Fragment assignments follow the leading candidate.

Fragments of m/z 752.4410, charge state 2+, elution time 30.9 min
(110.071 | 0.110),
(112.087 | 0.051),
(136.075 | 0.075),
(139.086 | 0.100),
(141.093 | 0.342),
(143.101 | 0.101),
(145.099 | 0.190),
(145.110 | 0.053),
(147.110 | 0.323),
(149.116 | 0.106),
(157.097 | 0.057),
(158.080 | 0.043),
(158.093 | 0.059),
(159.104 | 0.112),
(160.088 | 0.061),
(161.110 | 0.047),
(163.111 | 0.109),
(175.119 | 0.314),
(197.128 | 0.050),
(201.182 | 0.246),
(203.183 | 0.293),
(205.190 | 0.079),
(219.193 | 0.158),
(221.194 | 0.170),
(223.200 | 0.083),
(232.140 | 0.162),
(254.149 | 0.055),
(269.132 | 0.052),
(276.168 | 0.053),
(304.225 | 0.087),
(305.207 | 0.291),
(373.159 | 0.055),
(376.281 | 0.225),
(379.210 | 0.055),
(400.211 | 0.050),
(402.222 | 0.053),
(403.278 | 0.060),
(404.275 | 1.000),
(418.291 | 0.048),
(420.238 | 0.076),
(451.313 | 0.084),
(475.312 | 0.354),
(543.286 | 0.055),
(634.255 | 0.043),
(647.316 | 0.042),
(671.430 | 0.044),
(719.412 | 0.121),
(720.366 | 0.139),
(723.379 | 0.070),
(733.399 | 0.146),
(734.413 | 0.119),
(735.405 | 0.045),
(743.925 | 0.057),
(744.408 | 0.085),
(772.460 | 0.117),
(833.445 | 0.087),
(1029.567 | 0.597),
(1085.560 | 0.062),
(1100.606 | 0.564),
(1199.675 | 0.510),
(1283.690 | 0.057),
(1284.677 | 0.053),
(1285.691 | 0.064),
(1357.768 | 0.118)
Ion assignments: y1 = 175.119; y7 = 720.366; y8 = 833.445; y10 = 1029.567; y11 = 1100.606; b1 = 404.275; b2 = 475.312; b4 = 671.430; y1-NH3 = 158.093; a1 = 376.281; p-NH3(2+) = 743.925; imm R-NH3 = 112.087
Best match: [iTRAQ8plex]-VAPVITQGATSR (likely, 65%) or something else (long shot, 35%)
Neutral mass: 1502.867 Da

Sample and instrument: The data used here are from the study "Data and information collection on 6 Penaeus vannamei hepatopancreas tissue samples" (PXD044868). Sample organism: Penaeus vannamei. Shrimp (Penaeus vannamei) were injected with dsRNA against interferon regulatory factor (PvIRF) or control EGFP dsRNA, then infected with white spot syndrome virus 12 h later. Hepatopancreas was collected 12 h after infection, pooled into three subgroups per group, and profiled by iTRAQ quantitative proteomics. The sample: material: hepatopancreas; treatment: white spot syndrome virus infection; time: 12 h post infection. The protease used was trypsin. The mass spectrometer was Q Exactive HF.